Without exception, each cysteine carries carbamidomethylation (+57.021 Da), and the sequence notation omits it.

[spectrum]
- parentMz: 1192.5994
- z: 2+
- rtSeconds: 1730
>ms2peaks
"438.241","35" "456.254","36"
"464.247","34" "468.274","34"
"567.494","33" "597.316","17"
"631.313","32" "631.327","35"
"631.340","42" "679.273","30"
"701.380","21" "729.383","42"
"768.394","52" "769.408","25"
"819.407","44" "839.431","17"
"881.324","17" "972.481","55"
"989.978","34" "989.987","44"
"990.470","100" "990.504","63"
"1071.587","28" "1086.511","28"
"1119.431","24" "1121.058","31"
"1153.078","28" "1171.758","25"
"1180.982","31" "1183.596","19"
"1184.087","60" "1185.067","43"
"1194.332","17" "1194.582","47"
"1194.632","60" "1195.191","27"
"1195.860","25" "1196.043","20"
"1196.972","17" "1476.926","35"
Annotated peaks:
ion	m/z
y6	631.340
y7 +H	768.394
y8 +A	839.431
y15++	819.407
b10	972.481
b11 +V	1071.587
y11-H2O	1194.582
b5-H2O	468.274
b8-H2O	729.383
prec-H2O++	1183.596
prec-NH3++	1184.087
Match: VVSVTSSSQPVTCNVAHPATNTK 85%; something else 15%
Modified residues: only the fixed ones; Intensity explained: 31%; Backbone bonds with an ion: 6 of 22; Residues the ladder does not order: V1-S8, Q9-P10, T12-V15, P18-K23

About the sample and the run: Species: Candidatus Lokiarchaeum ossiferum. Mild formaldehyde crosslinking, detergent lysis, anti-Lokiactin or IgG magnetic-bead IP; on-bead LysC/trypsin digestion, C18 StageTips; nanoLC (Aurora C18, 60 min gradient) on timsTOF HT in DDA-PASEF mode; FragPipe label-free quantification. Sample conditions: material: formaldehyde-crosslinked cell lysate; treatment: anti-Lokiactin antibody pull-down; extract: immunoprecipitation, on-bead digest. Digestion of the proteins employed trypsin. Mass spectrometer used: timsTOF HT.